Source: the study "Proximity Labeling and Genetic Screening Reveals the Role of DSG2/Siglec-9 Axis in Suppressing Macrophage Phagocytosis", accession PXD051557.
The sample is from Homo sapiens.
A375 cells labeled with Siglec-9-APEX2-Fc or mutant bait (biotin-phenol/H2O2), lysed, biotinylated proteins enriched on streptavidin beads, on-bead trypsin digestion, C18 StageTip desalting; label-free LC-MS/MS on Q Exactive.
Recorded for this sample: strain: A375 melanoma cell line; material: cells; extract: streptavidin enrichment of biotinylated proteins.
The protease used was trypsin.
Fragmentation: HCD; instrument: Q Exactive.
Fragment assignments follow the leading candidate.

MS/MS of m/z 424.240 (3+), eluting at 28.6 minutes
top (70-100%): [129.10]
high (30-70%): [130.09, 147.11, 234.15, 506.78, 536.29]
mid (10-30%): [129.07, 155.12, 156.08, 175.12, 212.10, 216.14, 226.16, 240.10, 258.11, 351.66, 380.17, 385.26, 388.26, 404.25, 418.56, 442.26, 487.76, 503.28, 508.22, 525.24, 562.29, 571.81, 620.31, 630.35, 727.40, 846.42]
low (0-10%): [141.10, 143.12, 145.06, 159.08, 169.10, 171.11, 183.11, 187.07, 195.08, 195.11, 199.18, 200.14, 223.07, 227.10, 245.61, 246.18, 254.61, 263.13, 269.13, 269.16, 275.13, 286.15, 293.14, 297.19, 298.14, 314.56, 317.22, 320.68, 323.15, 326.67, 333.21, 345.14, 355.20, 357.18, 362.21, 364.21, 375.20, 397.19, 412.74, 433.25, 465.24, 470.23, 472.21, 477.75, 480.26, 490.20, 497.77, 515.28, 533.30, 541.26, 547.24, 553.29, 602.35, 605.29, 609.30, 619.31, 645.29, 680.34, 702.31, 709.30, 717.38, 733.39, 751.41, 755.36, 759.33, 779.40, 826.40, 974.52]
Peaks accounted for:
y1 +K	147.11
y2 +V	246.18
y3 +A	317.22
y4 +A	388.26
y5 +D	503.28
y6 +V	602.35
y7 +D	717.38
y8 +E	846.42
y9 +K	974.52
y9++	487.76
y10++ +P	536.29
y11++ +A	571.81
b2 +KA	200.14
b3 +P	297.19
b9++	477.75
y1-H2O	129.10
y1-NH3	130.09
b2-NH3	183.11
b5-NH3++	269.16
b6-NH3++	326.67
prec-NH3+++	418.56
internal DAA	258.11
internal PKE	355.20
internal VDAA	357.18
internal PKED	470.23
Likeliest peptide: KAPKEDVDAAVK
Conf.: 0.99
Modifications: none; Molecular formula: C55H95N15O19; Calculated mass: 1269.6929 Da; Share of listed intensity explained: 37%; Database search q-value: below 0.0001